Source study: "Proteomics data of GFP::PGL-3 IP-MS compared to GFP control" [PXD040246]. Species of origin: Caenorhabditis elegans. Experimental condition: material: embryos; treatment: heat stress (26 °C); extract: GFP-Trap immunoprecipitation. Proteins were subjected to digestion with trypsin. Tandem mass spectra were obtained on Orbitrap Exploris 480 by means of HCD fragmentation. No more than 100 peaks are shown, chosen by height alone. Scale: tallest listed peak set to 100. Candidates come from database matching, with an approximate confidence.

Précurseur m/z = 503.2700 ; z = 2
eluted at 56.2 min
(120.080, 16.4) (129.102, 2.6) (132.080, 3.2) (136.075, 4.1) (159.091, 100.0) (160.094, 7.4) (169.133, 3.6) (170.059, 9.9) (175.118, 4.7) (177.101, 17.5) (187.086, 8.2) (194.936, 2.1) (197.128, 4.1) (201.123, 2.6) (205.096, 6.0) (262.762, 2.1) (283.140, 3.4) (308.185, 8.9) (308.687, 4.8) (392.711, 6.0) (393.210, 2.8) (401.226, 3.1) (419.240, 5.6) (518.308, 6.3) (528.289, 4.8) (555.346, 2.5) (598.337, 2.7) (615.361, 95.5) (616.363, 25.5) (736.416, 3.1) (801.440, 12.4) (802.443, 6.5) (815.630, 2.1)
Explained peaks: y1 175.118; y3 419.240; y4 518.308; y5 615.361; y5^2 308.185; y6 801.440; y6^2 401.226; b2 205.096; y5-NH3 598.337; y6-NH3^2 392.711; b2-H2O 187.086; a2 177.101; internal PV-CO 169.133; internal PV 197.128; imm. F 120.080; imm. W 159.091; imm. W M+1 160.094; y5^2 M+1 308.687; y6-NH3^2 M+1 393.210; y5 M+1 616.363; y6 M+1 802.443
Possible sequences:
#1 GFWPVMLR	99%
Modified residues: none | Theoretical neutral mass: 1004.5266 Da | Explained intensity: 89% | Bond coverage: 5 of 7 | Organism: Caenorhabditis elegans | Neutral mass: 1004.525 Da | Residues whose order the peaks leave open: G1-F2, M6-L7